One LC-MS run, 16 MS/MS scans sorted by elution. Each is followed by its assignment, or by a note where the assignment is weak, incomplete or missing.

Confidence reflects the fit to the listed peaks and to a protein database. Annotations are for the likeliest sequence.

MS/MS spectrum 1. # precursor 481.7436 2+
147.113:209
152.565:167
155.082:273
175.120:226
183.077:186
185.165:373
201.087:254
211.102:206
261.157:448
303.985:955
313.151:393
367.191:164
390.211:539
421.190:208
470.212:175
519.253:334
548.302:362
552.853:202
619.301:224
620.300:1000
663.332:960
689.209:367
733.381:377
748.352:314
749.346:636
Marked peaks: 147.113 y1, 261.157 y2, 548.302 y5, 663.332 y6, 201.087 b2, 183.077 b2-H2O
Potential peptides:
1. EAVDSSINK | fairly confident, 90%
Chemical formula: C39H67N11O17 | Bonds covered: 5 of 8 | Residues whose order the peaks leave open: E1-A2, S5-I7
Apparently also in the isolation window: ETITESAGR/2 at m/z 482.24, with 175.120 y1, 390.211 y4, 519.253 y5, 620.300 y6, 733.381 y7

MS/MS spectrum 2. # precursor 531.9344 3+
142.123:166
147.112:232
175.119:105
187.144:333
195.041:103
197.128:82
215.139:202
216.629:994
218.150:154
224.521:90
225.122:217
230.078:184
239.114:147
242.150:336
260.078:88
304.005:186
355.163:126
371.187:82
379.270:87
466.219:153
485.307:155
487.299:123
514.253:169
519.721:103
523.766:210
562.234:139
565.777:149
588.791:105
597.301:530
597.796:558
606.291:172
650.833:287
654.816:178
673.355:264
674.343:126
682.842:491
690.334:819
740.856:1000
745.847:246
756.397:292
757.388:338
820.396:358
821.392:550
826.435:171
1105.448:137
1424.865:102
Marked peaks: 147.112 y1, 523.766 y8(2+), 597.301 y9(2+), 654.816 y10(2+), 690.334 y11(2+), 740.856 y12(2+), 215.139 b2, 588.791 y9-NH3(2+), 197.128 b2-H2O, 187.144 a2
Potential peptides:
1. LTADFREDQDQKK | fairly confident, 95%
Chemical formula: C67H108N20O25 | Bonds covered: 6 of 12 | Residues whose order the peaks leave open: R6-K12

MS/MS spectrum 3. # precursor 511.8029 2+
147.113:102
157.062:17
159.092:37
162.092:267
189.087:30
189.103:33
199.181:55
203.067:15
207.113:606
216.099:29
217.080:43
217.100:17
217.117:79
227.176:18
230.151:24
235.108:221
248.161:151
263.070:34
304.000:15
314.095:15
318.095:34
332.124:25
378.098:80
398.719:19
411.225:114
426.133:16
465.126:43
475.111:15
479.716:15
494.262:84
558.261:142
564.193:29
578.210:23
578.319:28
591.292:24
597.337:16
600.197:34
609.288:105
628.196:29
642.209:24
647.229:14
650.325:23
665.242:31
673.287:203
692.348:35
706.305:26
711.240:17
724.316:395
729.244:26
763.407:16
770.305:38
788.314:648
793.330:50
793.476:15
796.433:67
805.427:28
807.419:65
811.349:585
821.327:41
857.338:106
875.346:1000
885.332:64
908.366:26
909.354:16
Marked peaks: none
Potential peptides: no reliable match
Several fragments fit a peptide of similar m/z: FSDDM(ox)YTK/2 at m/z 511.71, with 147.113 y1, 235.108 b2, 248.161 y2, 411.225 y3, 558.261 y4, 673.287 y5, 788.314 y6, 875.346 y7

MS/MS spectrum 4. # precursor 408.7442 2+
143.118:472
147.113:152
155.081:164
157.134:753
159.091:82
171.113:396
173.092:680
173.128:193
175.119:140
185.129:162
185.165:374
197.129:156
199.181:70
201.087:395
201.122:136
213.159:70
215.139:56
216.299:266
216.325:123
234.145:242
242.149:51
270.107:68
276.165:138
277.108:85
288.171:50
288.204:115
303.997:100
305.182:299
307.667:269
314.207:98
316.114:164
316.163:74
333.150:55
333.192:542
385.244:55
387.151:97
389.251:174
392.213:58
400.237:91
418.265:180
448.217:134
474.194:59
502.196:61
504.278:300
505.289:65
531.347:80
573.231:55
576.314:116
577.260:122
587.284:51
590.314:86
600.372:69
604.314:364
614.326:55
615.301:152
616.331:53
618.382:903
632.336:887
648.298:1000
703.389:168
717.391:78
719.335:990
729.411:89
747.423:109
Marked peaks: none
Potential peptides: unknown

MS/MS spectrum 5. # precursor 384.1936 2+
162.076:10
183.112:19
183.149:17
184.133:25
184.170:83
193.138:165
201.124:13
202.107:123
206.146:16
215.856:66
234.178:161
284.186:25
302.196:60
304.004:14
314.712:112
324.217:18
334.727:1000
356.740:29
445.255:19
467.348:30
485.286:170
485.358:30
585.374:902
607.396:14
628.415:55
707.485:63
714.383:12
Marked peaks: none
Potential peptides: no reliable match

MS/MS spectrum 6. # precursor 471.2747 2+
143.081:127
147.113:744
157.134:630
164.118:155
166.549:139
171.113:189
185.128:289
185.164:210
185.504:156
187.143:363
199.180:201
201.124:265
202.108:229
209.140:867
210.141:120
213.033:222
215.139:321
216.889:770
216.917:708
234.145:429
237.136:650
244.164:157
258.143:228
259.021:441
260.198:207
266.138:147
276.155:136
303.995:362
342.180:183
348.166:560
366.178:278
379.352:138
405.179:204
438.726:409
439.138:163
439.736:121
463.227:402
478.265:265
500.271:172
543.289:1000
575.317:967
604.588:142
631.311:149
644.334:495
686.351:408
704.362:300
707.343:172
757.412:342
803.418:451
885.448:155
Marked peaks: 147.113 y1, 244.164 y2, 644.334 y5, 757.412 y6, 185.128 b2, 157.134 a2
Potential peptides:
1. LAIERDPK | tentative, 40%
2. none of these | tentative, 60%

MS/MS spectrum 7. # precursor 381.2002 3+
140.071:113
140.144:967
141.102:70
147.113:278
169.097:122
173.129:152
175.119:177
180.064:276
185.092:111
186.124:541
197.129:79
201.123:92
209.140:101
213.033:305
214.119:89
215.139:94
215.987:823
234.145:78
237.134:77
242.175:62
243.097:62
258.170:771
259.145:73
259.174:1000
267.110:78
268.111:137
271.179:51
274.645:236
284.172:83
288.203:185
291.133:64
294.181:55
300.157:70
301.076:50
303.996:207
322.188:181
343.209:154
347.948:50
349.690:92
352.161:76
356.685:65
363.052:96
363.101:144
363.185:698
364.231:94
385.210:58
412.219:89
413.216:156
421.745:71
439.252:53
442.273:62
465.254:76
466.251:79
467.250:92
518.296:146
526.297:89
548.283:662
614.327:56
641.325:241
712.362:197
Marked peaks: 147.113 y1, 284.172 y2, 413.216 y3, 526.297 y4, 641.325 y5, 712.362 y6, 356.685 y6(2+), 412.219 b4-H2O
Potential peptides:
1. QTSLADLEHK | fairly confident, 90%
Chemical formula: C48H80N14O18 | Bonds covered: 6 of 9 | Residues whose order the peaks leave open: Q1-L4

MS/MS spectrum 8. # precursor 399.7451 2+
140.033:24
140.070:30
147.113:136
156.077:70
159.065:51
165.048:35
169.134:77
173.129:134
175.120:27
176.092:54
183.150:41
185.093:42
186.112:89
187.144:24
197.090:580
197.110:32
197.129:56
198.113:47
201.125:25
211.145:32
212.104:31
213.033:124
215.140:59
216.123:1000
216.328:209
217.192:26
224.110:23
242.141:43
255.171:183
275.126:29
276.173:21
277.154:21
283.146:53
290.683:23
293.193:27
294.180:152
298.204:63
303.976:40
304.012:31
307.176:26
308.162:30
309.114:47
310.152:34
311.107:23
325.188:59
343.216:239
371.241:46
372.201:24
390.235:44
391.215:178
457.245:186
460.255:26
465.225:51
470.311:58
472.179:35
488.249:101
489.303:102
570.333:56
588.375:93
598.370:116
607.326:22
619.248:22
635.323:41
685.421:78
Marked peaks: 175.120 y1, 371.241 y3, 470.311 y4, 598.370 y5, 201.125 b2, 173.129 a2
Potential peptides:
1. SLQVPVR | tentative, 45%
2. none of these | tentative, 55%

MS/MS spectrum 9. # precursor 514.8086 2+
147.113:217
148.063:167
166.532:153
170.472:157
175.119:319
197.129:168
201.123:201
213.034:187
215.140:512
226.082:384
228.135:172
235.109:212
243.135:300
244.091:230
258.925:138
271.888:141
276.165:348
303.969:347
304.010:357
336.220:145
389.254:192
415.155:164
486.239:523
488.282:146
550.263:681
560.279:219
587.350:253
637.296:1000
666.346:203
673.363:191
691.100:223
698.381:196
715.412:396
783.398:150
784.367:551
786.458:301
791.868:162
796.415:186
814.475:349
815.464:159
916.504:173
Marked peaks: 147.113 y1, 488.282 y4, 587.350 y5, 715.412 y6, 814.475 y7, 215.140 b2, 698.381 y6-NH3, 197.129 b2-H2O
Potential peptides:
1. LTVQVNNLK | fairly confident, 95%
Chemical formula: C45H81N13O14 | Bonds covered: 5 of 8 | Residues whose order the peaks leave open: L1-T2, N6-L8

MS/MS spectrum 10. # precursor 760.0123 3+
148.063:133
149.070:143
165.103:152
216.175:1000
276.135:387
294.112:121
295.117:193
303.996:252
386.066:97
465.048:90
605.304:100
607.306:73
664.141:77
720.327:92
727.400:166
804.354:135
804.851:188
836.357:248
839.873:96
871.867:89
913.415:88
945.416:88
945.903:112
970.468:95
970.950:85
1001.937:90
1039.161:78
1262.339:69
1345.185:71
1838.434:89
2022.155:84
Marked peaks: none
Potential peptides: no reliable match

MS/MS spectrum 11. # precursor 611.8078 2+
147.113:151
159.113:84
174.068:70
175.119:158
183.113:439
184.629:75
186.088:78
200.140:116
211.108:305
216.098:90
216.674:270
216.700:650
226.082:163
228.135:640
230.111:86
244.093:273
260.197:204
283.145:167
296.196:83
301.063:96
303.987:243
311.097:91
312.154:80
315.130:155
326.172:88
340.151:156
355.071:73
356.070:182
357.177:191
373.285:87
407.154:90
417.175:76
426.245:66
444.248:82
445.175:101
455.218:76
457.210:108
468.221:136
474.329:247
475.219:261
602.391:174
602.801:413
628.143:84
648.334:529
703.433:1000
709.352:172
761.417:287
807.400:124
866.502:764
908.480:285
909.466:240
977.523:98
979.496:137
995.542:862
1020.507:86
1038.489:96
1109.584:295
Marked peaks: 175.119 y1, 648.334 y6, 761.417 y7, 908.480 y8, 244.093 b2, 315.130 b3, 226.082 b2-H2O, 445.175 b4-NH3, 216.098 a2, 602.801 parent-H2O(2+)
Potential peptides:
1. QDAFLGSSIER | fairly confident, 85%
2. none of these | doubtful, 15%
Chemical formula: C52H83N15O19 | Bonds covered: 5 of 10 | Residues whose order the peaks leave open: Q1-D2, G6-E10
Apparently also in the isolation window: LNEYTQTILK/2 at m/z 611.84, with 147.113 y1, 228.135 b2, 260.197 y2, 357.177 b3, 474.329 y4, 602.391 y5, 703.433 y6, 866.502 y7, 995.542 y8, 1109.584 y9

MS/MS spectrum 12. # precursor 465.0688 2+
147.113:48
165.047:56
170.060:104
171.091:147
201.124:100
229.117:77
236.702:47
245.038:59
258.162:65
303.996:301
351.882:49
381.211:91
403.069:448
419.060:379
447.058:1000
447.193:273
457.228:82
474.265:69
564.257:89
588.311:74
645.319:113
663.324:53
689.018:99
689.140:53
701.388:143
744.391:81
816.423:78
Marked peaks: none
Potential peptides: no confident match

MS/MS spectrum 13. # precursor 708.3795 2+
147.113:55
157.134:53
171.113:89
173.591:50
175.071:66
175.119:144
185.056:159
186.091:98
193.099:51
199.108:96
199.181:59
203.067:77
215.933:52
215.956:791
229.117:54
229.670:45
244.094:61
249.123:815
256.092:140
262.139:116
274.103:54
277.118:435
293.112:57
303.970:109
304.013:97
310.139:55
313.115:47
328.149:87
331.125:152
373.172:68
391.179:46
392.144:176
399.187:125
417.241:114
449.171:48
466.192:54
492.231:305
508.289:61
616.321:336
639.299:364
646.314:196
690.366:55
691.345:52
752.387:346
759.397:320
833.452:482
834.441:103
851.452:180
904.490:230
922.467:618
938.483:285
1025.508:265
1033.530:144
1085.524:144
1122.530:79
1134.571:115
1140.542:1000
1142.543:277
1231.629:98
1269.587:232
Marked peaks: 175.119 y1, 508.289 y4, 833.452 y7, 904.490 y8, 1033.530 y9, 1134.571 y10, 1231.629 y11, 616.321 y11(2+), 157.134 a2
Potential peptides:
1. IAPTEAPLDVYAR | confident, 98%
Chemical formula: C64H102N16O20 | Bonds covered: 7 of 12 | Residues whose order the peaks leave open: I1-A2, P7-D9, V10-A12
Apparently also in the isolation window: FEDSSVLFTEDK/2 at m/z 708.83, with 147.113 y1, 262.139 y2, 277.118 b2, 392.144 b3, 492.231 y4, 639.299 y5, 752.387 y6, 851.452 y7, 938.483 y8, 1025.508 y9, 1140.542 y10, 1269.587 y11

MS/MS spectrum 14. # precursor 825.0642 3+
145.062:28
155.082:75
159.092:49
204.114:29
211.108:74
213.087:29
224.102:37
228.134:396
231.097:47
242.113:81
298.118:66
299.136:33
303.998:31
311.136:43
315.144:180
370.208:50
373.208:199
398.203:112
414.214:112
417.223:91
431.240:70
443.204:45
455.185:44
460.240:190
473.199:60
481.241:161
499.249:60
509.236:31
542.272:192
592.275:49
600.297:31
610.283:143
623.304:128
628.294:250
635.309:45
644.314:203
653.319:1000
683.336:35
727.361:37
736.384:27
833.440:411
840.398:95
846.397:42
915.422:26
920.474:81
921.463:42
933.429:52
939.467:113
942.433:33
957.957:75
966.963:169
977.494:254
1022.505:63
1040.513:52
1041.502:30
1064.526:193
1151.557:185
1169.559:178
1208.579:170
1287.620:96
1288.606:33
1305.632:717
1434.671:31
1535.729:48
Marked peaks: 373.208 y6(2+), 460.240 y8(2+), 966.963 y16(2+), 228.134 b2, 628.294 b6, 957.957 y16-H2O(2+), 211.108 b2-NH3, 610.283 b6-H2O
Potential peptides:
1. QVQANSEYYNLLMSSGLDERR | doubtful, 35%
2. none of these | leaning, 65%

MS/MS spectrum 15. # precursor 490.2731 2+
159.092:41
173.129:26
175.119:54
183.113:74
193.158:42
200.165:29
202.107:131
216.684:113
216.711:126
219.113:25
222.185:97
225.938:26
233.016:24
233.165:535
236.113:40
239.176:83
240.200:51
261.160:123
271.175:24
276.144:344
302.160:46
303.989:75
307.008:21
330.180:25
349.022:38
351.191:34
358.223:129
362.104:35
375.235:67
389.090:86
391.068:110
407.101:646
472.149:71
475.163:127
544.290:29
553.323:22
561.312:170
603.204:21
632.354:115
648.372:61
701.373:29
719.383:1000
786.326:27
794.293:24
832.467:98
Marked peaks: 175.119 y1, 375.235 y3, 561.312 y4, 632.354 y5, 719.383 y6, 832.467 y7, 261.160 b2, 271.175 y2-NH3, 544.290 y4-NH3, 701.373 y6-H2O, 351.191 y6-H2O(2+), 330.180 b3-H2O, 233.165 a2, 159.092 imm. W
Potential peptides:
1. FLSAWSIR | fairly confident, 95%
Chemical formula: C47H70N12O11 | Bonds covered: 6 of 7 | Residues whose order the peaks leave open: S6-I7

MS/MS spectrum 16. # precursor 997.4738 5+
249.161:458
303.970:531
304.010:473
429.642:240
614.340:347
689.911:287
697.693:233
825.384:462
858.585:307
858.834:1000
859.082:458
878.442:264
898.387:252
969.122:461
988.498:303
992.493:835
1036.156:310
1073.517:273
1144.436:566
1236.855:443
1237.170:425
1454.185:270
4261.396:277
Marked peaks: none
Potential peptides: not identified

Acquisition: Sample from Danio rerio. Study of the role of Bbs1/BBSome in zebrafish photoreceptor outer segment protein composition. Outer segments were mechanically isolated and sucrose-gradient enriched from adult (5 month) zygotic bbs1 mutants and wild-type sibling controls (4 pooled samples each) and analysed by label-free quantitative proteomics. Recorded for this sample: material: photoreceptor outer segments (retina); genotype: bbs1 knockout; time: adult, 5 months; extract: sucrose gradient enriched outer segments. Proteins were proteolysed with trypsin. Data were collected with HCD fragmentation on Q Exactive HF.